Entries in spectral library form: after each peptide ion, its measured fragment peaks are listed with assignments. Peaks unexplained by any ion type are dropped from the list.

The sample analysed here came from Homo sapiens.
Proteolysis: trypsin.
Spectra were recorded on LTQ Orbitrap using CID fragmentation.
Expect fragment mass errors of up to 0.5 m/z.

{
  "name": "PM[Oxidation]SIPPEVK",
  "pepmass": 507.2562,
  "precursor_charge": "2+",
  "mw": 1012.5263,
  "mz_values": [569.39, 769.57, 768.54, 445.31, 427.28, 246.27, 217.12, 245.22, 472.41, 750.54, 551.41, 682.58, 285.17, 916.52, 524.43, 446.28, 751.65],
  "intensity_values": [100.0, 53.4, 28.7, 27.1, 27.0, 18.8, 17.4, 15.8, 10.8, 10.8, 10.0, 8.9, 8.1, 7.2, 5.4, 4.5, 4.1],
  "assignment": ["y5", "y7", "b7", "b4", "b4-H2O", "y2", "a2", "b2", "y4", "b7-H2O", "y5-H2O", "y6", "y5++", "y8", "b5-H2O", "b4 13C", "b7-H2O 13C"]
}
Match probability: 0.99

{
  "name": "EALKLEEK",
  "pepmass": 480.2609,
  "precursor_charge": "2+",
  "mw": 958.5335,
  "mz_values": [518.34, 666.51, 276.29, 258.24, 684.48, 646.46, 537.41, 387.37, 759.61, 795.55, 519.39, 500.45, 555.51, 147.14, 201.16, 628.51, 424.44],
  "intensity_values": [100.0, 82.4, 78.5, 77.5, 71.1, 42.2, 35.4, 35.2, 25.6, 24.9, 24.6, 14.1, 12.4, 11.1, 9.7, 9.5, 8.7],
  "assignment": ["y4", "b6-H2O", "y2", "y2-H2O", "b6", "y5", "b5-H2O", "y3-H2O", "y6", "b7-H2O", "y4 13C", "y4-H2O", "b5", "y1", "b2", "y5-H2O", "b4-H2O"]
}
Match probability: 0.90